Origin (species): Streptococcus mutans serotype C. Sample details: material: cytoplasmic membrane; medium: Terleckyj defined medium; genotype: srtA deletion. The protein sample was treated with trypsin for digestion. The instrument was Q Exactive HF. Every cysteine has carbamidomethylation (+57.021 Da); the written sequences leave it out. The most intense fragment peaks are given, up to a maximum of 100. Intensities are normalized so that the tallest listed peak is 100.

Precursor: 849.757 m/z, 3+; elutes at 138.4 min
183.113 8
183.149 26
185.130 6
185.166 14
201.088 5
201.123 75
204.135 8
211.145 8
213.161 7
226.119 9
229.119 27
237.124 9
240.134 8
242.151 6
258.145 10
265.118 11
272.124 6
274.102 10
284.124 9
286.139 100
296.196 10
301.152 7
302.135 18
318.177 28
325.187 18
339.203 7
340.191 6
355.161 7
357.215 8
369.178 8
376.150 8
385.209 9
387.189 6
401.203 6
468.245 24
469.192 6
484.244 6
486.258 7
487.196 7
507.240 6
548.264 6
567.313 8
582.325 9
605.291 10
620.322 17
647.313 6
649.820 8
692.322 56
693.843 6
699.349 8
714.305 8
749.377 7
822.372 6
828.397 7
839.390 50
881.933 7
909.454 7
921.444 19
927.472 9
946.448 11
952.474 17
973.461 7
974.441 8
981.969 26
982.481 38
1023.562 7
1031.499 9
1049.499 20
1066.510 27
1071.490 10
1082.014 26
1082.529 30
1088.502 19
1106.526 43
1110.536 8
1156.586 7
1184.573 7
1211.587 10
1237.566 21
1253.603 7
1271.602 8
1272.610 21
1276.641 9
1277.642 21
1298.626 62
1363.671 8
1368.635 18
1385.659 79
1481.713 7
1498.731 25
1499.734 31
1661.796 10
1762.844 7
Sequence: unidentified